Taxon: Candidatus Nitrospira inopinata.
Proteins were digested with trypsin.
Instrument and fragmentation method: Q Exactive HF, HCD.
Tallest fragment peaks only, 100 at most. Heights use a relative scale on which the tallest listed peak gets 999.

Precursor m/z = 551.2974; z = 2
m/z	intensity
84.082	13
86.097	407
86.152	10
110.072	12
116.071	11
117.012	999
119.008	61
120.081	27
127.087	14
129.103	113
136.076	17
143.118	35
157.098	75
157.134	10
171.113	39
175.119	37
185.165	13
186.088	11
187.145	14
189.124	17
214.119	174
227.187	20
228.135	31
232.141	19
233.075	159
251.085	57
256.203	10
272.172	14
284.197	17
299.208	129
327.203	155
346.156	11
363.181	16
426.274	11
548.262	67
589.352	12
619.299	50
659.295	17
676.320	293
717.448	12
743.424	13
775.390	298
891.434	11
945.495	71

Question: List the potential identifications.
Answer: (carb)-IGIVGAGQMGR (highly likely, 90%)

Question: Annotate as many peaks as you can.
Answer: [(86.097, "immonium L/I"), (129.103, "a1"), (143.118, "int GI-CO"), (157.098, "b1"), (171.113, "int GI"), (175.119, "y1"), (186.088, "int GQ"), (214.119, "b2"), (228.135, "int VGA"), (232.141, "y2"), (299.208, "a3"), (327.203, "b3"), (346.156, "y3-NH3"), (363.181, "y3"), (426.274, "b4"), (548.262, "y5"), (619.299, "y6"), (659.295, "y7-NH3"), (676.320, "y7"), (775.390, "y8"), (945.495, "y10")]

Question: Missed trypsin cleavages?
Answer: No missed cleavages.

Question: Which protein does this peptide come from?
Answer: Putative 3-hydroxybutyryl-CoA dehydrogenase (mmgB, A0A0S4KRH3), residues 9 to 19.

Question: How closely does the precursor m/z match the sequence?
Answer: Since the calculated m/z is 551.2953, the error works out to +3.8 ppm.

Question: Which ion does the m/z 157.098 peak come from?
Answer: m/z 157.098, ion b1, the first residue (I), charge 1+.